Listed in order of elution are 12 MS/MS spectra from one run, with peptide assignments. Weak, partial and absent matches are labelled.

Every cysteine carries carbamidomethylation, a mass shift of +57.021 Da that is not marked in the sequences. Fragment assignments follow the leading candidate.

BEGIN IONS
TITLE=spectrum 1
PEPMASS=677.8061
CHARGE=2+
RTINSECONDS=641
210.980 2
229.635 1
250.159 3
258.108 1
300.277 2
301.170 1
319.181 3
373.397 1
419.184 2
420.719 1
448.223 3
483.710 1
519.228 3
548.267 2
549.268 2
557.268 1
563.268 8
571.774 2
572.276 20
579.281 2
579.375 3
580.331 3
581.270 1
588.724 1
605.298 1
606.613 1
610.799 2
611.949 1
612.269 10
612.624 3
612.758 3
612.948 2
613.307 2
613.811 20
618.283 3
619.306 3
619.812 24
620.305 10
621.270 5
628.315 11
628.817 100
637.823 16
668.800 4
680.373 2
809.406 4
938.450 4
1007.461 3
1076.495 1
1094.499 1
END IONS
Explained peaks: 628.817 prec-H3PO4++, 612.269 b10++, 563.268 b10-H3PO4++, 668.800 prec-H2O++, 809.406 y7+, 938.450 y8+, 319.181 b3-H3PO4+, 250.159 b2+, 448.223 b4-H3PO4+, 1007.461 y9-H3PO4+, 519.228 b8++, 680.373 y6+, 419.184 b6++, 483.710 b7++, 1094.499 y10-H3PO4+, 258.108 internal EAG
Leading candidate: R[Label:13C(6)]SS[Phospho]EER[Label:13C(6)]EAGEI (85%) / R[Label:13C(6)]S[Phospho]SEER[Label:13C(6)]EAGEI (10%)
Same sequence; the site is what is uncertain.
Molecular formula: C37[13C]12H84N17O25P
Calculated mass: 1353.5964 Da
Precursor error: +0.9 ppm
Bond coverage: 8 of 10
Order not shown by the fragments: R1-S2, G9-E10

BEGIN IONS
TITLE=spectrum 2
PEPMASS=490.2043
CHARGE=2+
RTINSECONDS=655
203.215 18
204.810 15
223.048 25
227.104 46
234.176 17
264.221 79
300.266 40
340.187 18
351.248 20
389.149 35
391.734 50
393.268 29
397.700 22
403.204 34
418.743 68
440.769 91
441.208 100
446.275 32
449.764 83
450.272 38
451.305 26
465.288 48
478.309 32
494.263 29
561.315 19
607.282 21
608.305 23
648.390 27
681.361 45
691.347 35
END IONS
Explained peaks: 441.208 prec-H3PO4++, 465.288 y4+, 681.361 y6+, 397.700 y7-H2O++, 351.248 y3+
Leading candidate: S[Phospho]MSENAVR[Label:13C(6)] (65%) / something unlisted (35%)

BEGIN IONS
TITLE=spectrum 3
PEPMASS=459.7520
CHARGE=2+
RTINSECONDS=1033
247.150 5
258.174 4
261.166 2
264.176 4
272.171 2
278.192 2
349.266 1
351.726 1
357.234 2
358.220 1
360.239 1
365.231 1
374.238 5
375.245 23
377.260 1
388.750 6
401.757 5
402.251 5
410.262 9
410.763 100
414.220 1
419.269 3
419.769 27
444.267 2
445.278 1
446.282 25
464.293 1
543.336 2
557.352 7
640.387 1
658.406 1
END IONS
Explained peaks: 410.763 prec-H3PO4++, 446.282 b4-H3PO4+, 375.245 y3+, 557.352 y5-H3PO4+, 247.150 b2-NH3+, 264.176 b2+, 444.267 y4-H3PO4+, 272.171 b5-H3PO4++, 357.234 y3-H2O+, 261.166 y2-NH3+, 543.336 b5-H3PO4+, 278.192 y2+, 640.387 b6-H3PO4+, 377.260 b3+, 358.220 y3-NH3+, 349.266 a3+, 360.239 b3-NH3+
Leading candidate: TR[Label:13C(6)]LS[Phospho]PPR[Label:13C(6)] (99%)
Molecular formula: C23[13C]12H64N13O13P
Calculated mass: 917.4887 Da
Precursor error: +0.8 ppm
Bond coverage: 4 of 6
Order not shown by the fragments: T1-R2, P6-R7

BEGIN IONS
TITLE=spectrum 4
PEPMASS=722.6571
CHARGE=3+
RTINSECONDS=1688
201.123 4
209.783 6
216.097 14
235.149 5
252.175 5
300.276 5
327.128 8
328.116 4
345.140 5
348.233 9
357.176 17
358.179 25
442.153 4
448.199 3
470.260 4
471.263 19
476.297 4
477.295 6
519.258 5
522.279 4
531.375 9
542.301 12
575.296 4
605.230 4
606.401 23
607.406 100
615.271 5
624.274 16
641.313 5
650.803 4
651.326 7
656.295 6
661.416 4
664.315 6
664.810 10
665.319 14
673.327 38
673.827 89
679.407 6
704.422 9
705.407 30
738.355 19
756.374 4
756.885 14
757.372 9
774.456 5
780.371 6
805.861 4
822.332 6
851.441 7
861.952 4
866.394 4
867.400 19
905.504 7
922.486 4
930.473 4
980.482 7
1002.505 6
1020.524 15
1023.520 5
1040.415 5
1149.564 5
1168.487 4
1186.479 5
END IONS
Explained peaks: 867.400 y7+, 980.482 y8+, 651.326 y5+, 780.371 y6+, 822.332 b7-H2O+, 1186.479 b10+, 1040.415 b9-H2O+, 522.279 y4+
Leading candidate: ETQTHENMSQLSEEEQNK[Label:2H(4)] (90%)
Molecular formula: C85H132[2H]4N26O38S
Calculated mass: 2164.9481 Da
Precursor error: +0.6 ppm
Bond coverage: 5 of 17
Order not shown by the fragments: E1-Q10, E15-K18

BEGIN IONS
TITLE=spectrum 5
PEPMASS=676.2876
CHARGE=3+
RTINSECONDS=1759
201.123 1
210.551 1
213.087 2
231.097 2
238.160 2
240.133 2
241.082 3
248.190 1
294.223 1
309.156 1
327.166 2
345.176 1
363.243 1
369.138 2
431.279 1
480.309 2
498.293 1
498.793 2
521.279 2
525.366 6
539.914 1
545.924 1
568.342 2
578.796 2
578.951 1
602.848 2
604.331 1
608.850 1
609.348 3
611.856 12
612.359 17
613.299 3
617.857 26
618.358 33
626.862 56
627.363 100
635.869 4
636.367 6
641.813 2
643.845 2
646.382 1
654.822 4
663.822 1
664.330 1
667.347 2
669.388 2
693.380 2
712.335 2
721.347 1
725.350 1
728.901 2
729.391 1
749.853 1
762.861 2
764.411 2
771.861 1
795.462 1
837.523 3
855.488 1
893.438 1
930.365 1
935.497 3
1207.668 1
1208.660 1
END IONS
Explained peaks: 613.299 y11-H3PO4++, 241.082 b2-H2O+, 669.388 y5+, 369.138 b3-H2O+, 568.342 y4+, 578.796 y10++, 521.279 y9++, 231.097 a2+, 431.279 y3+, 855.488 y7+, 721.347 y13-H3PO4++, 771.861 y14-H3PO4++, 663.822 y12-H3PO4++, 294.223 y2+
Leading candidate: EEQTDTS[Phospho]DGESVTHHIR[Label:13C(6)] (85%) / EEQTDT[Phospho]SDGESVTHHIR[Label:13C(6)] (5%)
Same sequence; the site is what is uncertain.
Molecular formula: C71[13C]6H122N25O37P
Calculated mass: 2025.8372 Da
Precursor error: +1.8 ppm
Bond coverage: 7 of 16
Order not shown by the fragments: E1-S7, G9-E10, S11-V12, I16-R17

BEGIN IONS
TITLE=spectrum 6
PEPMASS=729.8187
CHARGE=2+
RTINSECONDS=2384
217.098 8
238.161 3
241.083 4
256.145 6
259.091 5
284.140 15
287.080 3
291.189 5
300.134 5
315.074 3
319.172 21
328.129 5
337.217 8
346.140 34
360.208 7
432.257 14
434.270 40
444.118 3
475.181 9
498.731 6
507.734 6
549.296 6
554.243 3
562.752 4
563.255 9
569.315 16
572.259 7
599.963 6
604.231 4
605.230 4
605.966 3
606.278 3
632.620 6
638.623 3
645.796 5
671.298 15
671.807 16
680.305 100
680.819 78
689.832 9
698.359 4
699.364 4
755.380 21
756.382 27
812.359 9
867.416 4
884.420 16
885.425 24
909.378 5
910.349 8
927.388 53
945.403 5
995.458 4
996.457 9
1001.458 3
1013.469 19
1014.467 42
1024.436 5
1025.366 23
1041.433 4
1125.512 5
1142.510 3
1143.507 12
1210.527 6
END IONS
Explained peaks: 680.819 prec-H3PO4++, 927.388 b8-H3PO4+, 434.270 y3+, 1025.366 b8+, 812.359 b7-H3PO4+, 910.349 b7+, 337.217 y2+, 360.208 b3-H3PO4+, 549.296 y4+, 1210.527 b10-H3PO4+, 1024.436 b9-H3PO4+, 291.189 b2+, 1001.458 y8+
Leading candidate: R[Label:13C(6)]QS[Phospho]SSYDDPWK[Label:2H(4)] (80%) / R[Label:13C(6)]QSS[Phospho]SYDDPWK[Label:2H(4)] (10%) / R[Label:13C(6)]QSSS[Phospho]YDDPWK[Label:2H(4)] (5%)
Same sequence; the site is what is uncertain.

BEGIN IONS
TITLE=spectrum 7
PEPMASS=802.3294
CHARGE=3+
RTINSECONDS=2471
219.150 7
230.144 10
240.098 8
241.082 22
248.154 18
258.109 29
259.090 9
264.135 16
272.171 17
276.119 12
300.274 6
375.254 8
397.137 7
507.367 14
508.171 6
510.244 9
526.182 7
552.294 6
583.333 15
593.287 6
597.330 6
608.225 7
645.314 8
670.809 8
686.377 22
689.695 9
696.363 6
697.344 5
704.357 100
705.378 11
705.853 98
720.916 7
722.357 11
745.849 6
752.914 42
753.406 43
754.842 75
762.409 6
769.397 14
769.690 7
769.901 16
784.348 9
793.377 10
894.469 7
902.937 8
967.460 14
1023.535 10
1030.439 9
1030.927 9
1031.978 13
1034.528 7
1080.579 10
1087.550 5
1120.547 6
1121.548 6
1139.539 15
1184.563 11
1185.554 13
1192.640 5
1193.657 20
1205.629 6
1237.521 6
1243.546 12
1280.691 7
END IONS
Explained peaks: 258.109 y2-H2O+, 1193.657 b10+, 769.901 b13++ M+1, 769.397 b13++, 507.367 b4+, 276.119 y2+, 1080.579 b9+, 1023.535 b8+, 259.090 y2-NH3+, 375.254 b3+, 1280.691 b11+, 696.363 b12-NH3++, 597.330 b10++
Leading candidate: K[Label:2H(4)]LEK[Label:2H(4)]EEEEGISQES[Phospho]S[Phospho]EEEQ (85%) / something unlisted (15%)
Molecular formula: C90H139[2H]8N23O49P2
Calculated mass: 2403.9695 Da
Precursor error: -1.3 ppm
Bond coverage: 8 of 18
Order not shown by the fragments: K1-E3, Q12-E13, S14-E17, E18-Q19

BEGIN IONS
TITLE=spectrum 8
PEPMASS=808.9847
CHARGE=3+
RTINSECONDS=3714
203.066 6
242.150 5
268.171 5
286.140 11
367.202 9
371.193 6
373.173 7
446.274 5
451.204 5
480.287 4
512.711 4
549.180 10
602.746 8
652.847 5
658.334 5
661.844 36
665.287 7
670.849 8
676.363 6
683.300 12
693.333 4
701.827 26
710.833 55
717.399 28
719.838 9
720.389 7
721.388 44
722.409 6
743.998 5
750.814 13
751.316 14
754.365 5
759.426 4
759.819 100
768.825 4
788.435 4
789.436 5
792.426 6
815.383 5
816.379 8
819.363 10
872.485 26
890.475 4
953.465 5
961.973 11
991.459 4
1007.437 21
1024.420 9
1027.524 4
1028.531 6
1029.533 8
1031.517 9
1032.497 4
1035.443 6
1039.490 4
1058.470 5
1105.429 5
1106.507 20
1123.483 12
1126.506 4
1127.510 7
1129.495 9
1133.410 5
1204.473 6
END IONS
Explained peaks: 1123.483 b10+, 1024.420 b9+, 602.746 y10-H3PO4++, 1204.473 y10-H3PO4+, 754.365 y6+, 268.171 y2+, 512.711 b9++
Leading candidate: LPQDHADSCVVS[Phospho]S[Phospho]DDEELSR[Label:13C(6)] (65%) / something unlisted (35%)

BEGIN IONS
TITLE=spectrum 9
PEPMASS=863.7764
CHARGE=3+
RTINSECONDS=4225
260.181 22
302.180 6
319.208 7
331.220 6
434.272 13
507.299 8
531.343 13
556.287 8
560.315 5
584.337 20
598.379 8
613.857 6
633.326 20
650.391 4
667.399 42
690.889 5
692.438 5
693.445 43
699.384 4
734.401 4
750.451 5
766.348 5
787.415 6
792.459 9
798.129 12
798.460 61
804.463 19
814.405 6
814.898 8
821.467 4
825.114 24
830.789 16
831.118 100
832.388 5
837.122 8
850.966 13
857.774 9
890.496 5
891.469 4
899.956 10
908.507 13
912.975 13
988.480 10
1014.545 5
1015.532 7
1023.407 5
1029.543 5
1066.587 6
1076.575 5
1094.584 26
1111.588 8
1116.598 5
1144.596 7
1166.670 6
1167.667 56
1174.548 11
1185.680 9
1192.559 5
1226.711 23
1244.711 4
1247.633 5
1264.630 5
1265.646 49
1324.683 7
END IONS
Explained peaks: 831.118 prec-H3PO4+++, 1167.667 y11-H3PO4+, 1265.646 y11+, 693.445 y5+, 667.399 b7-H3PO4+, 1094.584 b11-H3PO4+, 1226.711 b12-H3PO4+, 260.181 b2+, 584.337 y11-H3PO4++, 633.326 y11++, 912.975 y16++, 434.272 y3+, 908.507 b10-H3PO4+, 1174.548 b11-H2O+, 899.956 b18-H3PO4++, 988.480 b10-H2O+, 857.774 prec-H2O+++, 507.299 y9-H3PO4++, 556.287 y9++, 1111.588 y9+, 598.379 b6+, 1324.683 b12+, 319.208 y2-H2O+, 613.857 b12-H3PO4++, 331.220 b3+, 560.315 internal PGSWK[Label:2H(4)], 1247.633 y11-H2O+, 1029.543 b20-H3PO4++, 690.889 b14-H3PO4++, 1192.559 b11+, 1116.598 y21-H3PO4++, 821.467 b9-H3PO4+, 650.391 y12-H3PO4++, 699.384 y12++
Leading candidate: R[Label:13C(6)]PAPAVS[Phospho]PGSWK[Label:2H(4)]PGPPGS[Phospho]PR[Label:13C(6)]PWK[Label:2H(4)] (99%)
Molecular formula: C100[13C]12H163[2H]8N33O33P2
Calculated mass: 2588.3097 Da
Precursor error: -0.9 ppm
Bond coverage: 9 of 22
Order not shown by the fragments: R1-P2, P4-V6, P8-W11, P13-G14, P15-S18, P19-R20, P21-K23

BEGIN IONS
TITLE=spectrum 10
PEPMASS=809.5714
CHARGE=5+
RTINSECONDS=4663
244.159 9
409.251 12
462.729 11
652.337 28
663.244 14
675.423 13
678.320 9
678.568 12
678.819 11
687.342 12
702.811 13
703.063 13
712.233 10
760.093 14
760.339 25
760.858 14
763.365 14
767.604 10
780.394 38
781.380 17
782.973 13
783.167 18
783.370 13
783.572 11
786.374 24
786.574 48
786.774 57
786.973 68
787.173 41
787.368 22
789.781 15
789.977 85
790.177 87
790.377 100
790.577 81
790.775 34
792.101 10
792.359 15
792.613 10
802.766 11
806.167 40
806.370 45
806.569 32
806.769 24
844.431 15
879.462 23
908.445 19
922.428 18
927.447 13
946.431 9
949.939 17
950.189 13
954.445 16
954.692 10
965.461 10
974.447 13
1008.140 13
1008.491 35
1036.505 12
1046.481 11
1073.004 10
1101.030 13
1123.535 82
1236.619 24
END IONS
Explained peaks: 790.377 prec-H3PO4^5 M+2, 790.177 prec-H3PO4^5 M+1, 789.977 prec-H3PO4^5, 1123.535 y9+, 790.577 prec-H3PO4^5 M+3, 806.370 prec-NH3^5 M+1, 806.167 prec-NH3^5, 780.394 y6+, 806.569 prec-NH3^5 M+2, 652.337 y5+, 806.769 prec-NH3^5 M+3, 1236.619 y10+, 879.462 y7+, 908.445 y15++, 763.365 y6-NH3+, 974.447 b25+++, 1008.140 y26+++, 1101.030 y18++, 1036.505 y17++, 409.251 y3+, 687.342 y11++, 462.729 b8-H3PO4++, 1046.481 y27+++, 965.461 y24+++, 244.159 b2-H2O+
Leading candidate: K[Label:2H(4)]ELNS[Phospho]NHDGADETSEK[Label:2H(4)]EQQEAIEHIDEVQNEIDR[Label:13C(6)] (80%) / something unlisted (20%)

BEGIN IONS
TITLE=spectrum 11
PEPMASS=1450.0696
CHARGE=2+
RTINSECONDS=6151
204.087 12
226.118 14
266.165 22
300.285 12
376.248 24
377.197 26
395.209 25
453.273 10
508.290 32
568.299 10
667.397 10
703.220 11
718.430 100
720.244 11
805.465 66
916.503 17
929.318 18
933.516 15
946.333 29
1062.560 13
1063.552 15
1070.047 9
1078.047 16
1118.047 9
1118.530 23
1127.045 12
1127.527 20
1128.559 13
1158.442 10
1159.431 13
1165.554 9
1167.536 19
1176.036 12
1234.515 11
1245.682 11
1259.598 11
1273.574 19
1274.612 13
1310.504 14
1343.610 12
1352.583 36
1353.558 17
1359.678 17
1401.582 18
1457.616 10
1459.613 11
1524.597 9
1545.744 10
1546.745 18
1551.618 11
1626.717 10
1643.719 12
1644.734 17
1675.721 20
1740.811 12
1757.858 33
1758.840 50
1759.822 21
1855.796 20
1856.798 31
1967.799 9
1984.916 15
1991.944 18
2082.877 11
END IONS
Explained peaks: 718.430 y6+, 805.465 y7+, 1757.858 y16-H3PO4+, 508.290 y4+, 1856.798 y16+ M+1, 946.333 b9-H3PO4+, 377.197 y3-H2O+, 395.209 y3+, 266.165 y2+, 1855.796 y16+, 1546.745 y14-H3PO4+ M+1, 1644.734 y14+ M+1, 916.503 y8-NH3+, 1359.678 y12-H3PO4+, 933.516 y8+, 1062.560 y9+, 1643.719 y14+, 720.244 b7-H3PO4+, 1545.744 y14-H3PO4+, 453.273 internal PLLE, 1626.717 y14-NH3+, 568.299 internal PLLED, 1967.799 y17-NH3+
Leading candidate: GFNGCDS[Phospho]PEPDGEDS[Phospho]LEQSPLLEDK[Label:2H(4)] (90%)
Molecular formula: C113H169[2H]4N29O54P2S
Calculated mass: 2898.1130 Da
Precursor error: +4.0 ppm
Bond coverage: 9 of 24
Order not shown by the fragments: G1-E9, P10-D11, G12-L16, P20-L21, D24-K25

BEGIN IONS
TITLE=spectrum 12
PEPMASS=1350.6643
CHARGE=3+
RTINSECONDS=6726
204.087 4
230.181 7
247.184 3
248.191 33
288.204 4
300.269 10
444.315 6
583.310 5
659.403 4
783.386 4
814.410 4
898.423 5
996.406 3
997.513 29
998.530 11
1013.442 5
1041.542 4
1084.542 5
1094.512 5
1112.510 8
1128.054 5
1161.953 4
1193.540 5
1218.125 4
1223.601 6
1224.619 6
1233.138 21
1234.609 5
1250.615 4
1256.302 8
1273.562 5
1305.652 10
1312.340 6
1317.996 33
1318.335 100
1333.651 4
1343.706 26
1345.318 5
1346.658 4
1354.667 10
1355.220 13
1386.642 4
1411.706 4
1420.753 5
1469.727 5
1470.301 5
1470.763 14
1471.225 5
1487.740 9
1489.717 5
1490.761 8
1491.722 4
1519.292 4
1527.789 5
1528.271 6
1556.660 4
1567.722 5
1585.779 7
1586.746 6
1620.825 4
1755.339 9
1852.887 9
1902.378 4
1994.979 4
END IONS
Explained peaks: 1318.335 prec-H3PO4+++ M+1, 248.191 y2+, 1317.996 prec-H3PO4+++, 997.513 y18++, 1343.706 y12+, 1233.138 y23++, 1354.667 y26++, 1852.887 b36-H3PO4++, 1487.740 b15-H3PO4+, 1490.761 y13+, 1112.510 b11-H3PO4+, 230.181 y2-H2O+, 444.315 y4+, 1224.619 y23-NH3++, 1013.442 b10-H3PO4+, 1567.722 b15-H2O+, 583.310 b6-H3PO4+, 1420.753 y27++, 1470.301 y28++, 1128.054 y21++, 1084.542 y20++, 898.423 b17++, 1527.789 y29++, 814.410 y14++, 783.386 b8-H3PO4+, 1519.292 y29-NH3++, 1620.825 y31++, 659.403 y6+, 996.406 b9+
Leading candidate: SVVS[Phospho]DLEADDVK[Label:2H(4)]GSVPLSSSPPATHFPDETEITNPVPK[Label:2H(4)] (50%) / S[Phospho]VVSDLEADDVK[Label:2H(4)]GSVPLSSSPPATHFPDETEITNPVPK[Label:2H(4)] (40%)
Same sequence; the site is what is uncertain.

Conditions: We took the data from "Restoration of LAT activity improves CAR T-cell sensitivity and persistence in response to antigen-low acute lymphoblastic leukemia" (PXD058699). Sample source (organism): Homo sapiens. Sample details: strain: Jurkat (CD22BBz CAR clone) co-incubated with NALM6; material: cells; time: 15 min co-incubation; extract: phosphopeptides (TiO2 and Fe-NTA enrichment); fraction: high pH fraction 5. Proteins were digested with trypsin. The instrument in this experiment was Q Exactive HF-X; ions were fragmented by HCD.